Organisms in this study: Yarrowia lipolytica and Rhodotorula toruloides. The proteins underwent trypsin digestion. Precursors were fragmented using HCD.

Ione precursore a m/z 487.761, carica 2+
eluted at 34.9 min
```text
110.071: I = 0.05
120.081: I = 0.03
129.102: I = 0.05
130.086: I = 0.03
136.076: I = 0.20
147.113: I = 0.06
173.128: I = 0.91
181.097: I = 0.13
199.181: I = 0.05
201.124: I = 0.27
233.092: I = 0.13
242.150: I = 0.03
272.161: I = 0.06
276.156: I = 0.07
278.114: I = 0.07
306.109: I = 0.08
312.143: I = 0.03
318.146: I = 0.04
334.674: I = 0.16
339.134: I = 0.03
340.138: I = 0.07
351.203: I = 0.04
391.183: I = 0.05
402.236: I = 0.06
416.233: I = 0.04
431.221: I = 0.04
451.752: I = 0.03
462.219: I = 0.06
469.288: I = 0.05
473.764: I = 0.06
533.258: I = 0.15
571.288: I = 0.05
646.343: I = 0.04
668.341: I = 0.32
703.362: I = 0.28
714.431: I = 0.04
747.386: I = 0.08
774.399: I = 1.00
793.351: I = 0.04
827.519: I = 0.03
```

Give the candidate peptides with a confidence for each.
SIAGLAADEK
Probability: 99%
Other contenders: n/a

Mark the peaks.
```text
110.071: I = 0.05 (n/a)
120.081: I = 0.03 (n/a)
129.102: I = 0.05 (y1-H2O)
130.086: I = 0.03 (y1-NH3)
136.076: I = 0.20 (n/a)
147.113: I = 0.06 (y1)
173.128: I = 0.91 (a2)
181.097: I = 0.13 (n/a)
199.181: I = 0.05 (n/a)
201.124: I = 0.27 (b2)
233.092: I = 0.13 (n/a)
242.150: I = 0.03 (IAG internal)
272.161: I = 0.06 (b3)
276.156: I = 0.07 (y2)
278.114: I = 0.07 (n/a)
306.109: I = 0.08 (n/a)
312.143: I = 0.03 (n/a)
318.146: I = 0.04 (n/a)
334.674: I = 0.16 (n/a)
339.134: I = 0.03 (n/a)
340.138: I = 0.07 (n/a)
351.203: I = 0.04 (n/a)
391.183: I = 0.05 (y3)
402.236: I = 0.06 (n/a)
416.233: I = 0.04 (n/a)
431.221: I = 0.04 (n/a)
451.752: I = 0.03 (n/a)
462.219: I = 0.06 (y4)
469.288: I = 0.05 (n/a)
473.764: I = 0.06 (n/a)
533.258: I = 0.15 (y5)
571.288: I = 0.05 (n/a)
646.343: I = 0.04 (y6)
668.341: I = 0.32 (n/a)
703.362: I = 0.28 (y7)
714.431: I = 0.04 (n/a)
747.386: I = 0.08 (n/a)
774.399: I = 1.00 (y8)
793.351: I = 0.04 (n/a)
827.519: I = 0.03 (n/a)
```

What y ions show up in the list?
y1, y2, y3, y4, y5, y6, y7 and y8.

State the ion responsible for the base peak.
The ion at m/z 774.399 is y8, corresponding to the last 8 residues (AGLAADEK), charge 1+.